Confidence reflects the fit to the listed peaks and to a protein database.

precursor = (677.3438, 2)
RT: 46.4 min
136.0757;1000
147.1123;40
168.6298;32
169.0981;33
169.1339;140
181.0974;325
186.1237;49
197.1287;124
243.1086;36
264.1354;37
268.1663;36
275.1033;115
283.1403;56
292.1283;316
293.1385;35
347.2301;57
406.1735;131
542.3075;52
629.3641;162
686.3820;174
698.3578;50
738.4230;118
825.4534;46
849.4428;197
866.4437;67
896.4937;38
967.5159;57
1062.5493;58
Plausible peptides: {"YQNVYGPGQSLK": "very strong, 99%"}
Molecular formula: C61H92N16O19 | Theoretical neutral mass: 1352.6725 Da | Precursor mass error: +0.4 ppm | Order not shown by the fragments: Y1-Q2, P7-Q9, S10-L11
Labelled peaks: imm. Y = 136.08; b2 = 292.13; y8 = 849.44; y7 = 686.38; y6 = 629.36; b3 = 406.17; b2-NH3 = 275.10; y10 = 1062.55; y3 = 347.23; internal-PGQ = 283.14; y1 = 147.11; a2 = 264.14; internal-QN = 243.11

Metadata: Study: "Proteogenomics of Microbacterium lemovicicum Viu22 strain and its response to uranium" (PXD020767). Origin (species): Microbacterium sp. LEw-1055. Recorded for this sample: strain: Viu22. Proteolysis: trypsin. Spectra were acquired on Q Exactive HF.